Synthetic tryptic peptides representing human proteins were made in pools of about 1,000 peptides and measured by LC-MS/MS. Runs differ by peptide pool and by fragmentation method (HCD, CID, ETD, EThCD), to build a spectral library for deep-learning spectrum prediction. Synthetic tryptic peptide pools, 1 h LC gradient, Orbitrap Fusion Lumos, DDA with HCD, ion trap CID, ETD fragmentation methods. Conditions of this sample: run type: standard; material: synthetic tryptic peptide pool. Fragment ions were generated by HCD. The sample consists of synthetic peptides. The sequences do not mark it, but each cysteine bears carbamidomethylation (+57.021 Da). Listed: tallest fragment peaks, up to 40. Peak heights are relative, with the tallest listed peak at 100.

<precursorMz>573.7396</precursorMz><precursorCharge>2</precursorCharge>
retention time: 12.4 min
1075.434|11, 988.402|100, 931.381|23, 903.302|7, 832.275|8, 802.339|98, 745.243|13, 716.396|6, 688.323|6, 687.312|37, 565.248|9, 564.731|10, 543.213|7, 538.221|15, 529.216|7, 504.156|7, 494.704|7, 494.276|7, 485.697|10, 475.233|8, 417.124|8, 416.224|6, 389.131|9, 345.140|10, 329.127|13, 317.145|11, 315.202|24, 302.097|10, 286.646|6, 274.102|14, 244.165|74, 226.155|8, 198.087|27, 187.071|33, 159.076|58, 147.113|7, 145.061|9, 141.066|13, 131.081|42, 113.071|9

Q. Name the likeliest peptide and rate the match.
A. {"ASGEDDPCAPK": "99%"}

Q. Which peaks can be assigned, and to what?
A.
a2: 131.081
b2-H2O: 141.066
internal SG: 145.061
y1: 147.113
b2: 159.076
internal GE: 187.071
b3-H2O: 198.087
y2-H2O: 226.155
y2: 244.165
internal SGE: 274.102
y5^2: 286.646
internal GED: 302.097
y3: 315.202
a4: 317.145
internal PCA: 329.127
b4: 345.140
internal SGED: 389.131
internal GEDD: 417.124
y4: 475.233
y9-H2O^2: 485.697
y9^2: 494.704
y10-H2O^2: 529.216
y10^2: 538.221
prec-H2O^2: 564.731
y6: 687.312
y6 13C: 688.323
y7: 802.339
b8: 832.275
y8: 931.381
y9: 988.402
y10: 1075.434

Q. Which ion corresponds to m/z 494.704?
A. The signal at m/z 494.704 is annotated y9^2: the last 9 residues (GEDDPCAPK), charge 2+.

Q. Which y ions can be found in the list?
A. y1, y2, y3, y4, y5, y6, y7, y8, y9 and y10.

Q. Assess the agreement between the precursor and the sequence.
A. The theoretical m/z is 573.7402, which gives an error of -1.1 ppm.

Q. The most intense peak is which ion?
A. For m/z 988.402, the assignment is y9: the last 9 residues (GEDDPCAPK), charge 1+.